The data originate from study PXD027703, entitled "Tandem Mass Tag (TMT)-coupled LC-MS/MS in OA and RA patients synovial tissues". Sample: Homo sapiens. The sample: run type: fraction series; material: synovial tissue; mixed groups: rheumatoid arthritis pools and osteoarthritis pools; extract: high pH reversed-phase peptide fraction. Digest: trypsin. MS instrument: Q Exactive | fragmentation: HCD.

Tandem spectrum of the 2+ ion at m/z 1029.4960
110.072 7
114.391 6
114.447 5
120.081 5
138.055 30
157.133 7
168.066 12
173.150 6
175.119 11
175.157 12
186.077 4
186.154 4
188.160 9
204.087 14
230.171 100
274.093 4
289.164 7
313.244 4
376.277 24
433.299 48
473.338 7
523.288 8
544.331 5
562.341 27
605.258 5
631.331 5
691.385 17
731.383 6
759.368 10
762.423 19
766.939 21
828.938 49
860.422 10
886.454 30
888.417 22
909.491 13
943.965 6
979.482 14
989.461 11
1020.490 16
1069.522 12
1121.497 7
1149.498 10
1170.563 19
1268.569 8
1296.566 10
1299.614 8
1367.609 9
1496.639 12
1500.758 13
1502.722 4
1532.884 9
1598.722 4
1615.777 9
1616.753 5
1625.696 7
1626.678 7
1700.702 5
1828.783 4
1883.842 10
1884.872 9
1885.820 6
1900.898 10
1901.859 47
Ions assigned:
376.277	y1+ +K[+229.1629]
433.299	y2+ +G
562.341	y3+ +E
691.385	y4+ +E
762.423	y5+ +A
909.491	y6+ +F
1069.522	y7+ +C[+57.0215]
1170.563	y8+ +T
1299.614	y9+ +E
759.368	b4+
888.417	b5+ +E
989.461	b6+ +T
1149.498	b7+ +C[+57.0215]
1296.566	b8+ +F
1367.609	b9+ +A
1496.639	b10+ +E
1625.696	b11+ +E
544.331	y3-H2O+
731.383	a4+
860.422	a5+
1121.497	a7+
1268.569	a8+
1020.490	precursor-H2O++
120.081	F immonium
230.171	tag ion
Best match: [+229.1629]-ADDK[+100.0160]ETC[+57.0215]FAEEGK[+229.1629]
Probability correct: 90%
Alternatives: none in contention
Calculated mass: 2056.9665 Da
Protein match: Albumin (ALB, P02768)
Location: 585-597
Measured neutral mass: 2056.977 Da
Order not shown by the fragments: A1-K4